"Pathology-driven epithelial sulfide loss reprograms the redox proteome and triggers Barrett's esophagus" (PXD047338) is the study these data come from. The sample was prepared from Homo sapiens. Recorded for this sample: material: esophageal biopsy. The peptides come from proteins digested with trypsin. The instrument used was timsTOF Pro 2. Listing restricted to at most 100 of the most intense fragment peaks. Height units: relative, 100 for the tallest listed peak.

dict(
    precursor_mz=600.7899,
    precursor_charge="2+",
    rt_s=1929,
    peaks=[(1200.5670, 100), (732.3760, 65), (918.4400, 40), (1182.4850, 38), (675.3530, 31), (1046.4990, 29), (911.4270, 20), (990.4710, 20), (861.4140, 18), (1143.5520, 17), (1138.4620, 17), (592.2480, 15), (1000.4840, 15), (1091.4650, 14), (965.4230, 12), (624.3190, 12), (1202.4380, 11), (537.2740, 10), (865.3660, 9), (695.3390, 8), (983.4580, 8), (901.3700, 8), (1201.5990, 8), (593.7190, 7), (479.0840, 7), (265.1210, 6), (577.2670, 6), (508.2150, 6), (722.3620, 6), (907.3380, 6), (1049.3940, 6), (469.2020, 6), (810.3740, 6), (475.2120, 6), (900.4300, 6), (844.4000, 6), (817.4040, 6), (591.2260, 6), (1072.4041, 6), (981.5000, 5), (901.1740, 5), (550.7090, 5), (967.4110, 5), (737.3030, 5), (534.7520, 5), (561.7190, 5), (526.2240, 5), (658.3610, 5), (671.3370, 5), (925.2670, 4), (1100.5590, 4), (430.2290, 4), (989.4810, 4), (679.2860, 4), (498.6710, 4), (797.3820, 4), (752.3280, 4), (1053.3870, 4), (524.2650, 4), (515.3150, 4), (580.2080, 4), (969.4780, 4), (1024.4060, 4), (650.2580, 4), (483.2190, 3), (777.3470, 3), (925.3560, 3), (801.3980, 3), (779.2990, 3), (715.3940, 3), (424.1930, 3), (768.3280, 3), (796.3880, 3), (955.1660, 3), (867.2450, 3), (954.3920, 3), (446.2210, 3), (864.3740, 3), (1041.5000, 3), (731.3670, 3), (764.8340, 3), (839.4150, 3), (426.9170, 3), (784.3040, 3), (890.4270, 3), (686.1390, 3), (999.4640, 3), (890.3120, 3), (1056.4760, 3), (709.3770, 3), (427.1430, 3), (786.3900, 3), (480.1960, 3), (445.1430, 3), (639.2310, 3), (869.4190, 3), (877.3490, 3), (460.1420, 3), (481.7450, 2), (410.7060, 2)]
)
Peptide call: GPGAGEGPGGAFAR - 0.99
Chemical formula: C51H77N17O17; Monoisotopic mass: 1199.5683 Da; Precursor error: -2.6 ppm; Residues the ladder does not order: P8-R14
Interpreted peaks: [(1200.5670, "parent"), (732.3760, "y8"), (918.4400, "y10"), (675.3530, "y7"), (1046.4990, "y12"), (861.4140, "y9"), (1143.5520, "y13"), (508.2150, "b7-H2O"), (469.2020, "b6"), (900.4300, "y10-H2O"), (844.4000, "y9-NH3"), (526.2240, "b7"), (989.4810, "y11")]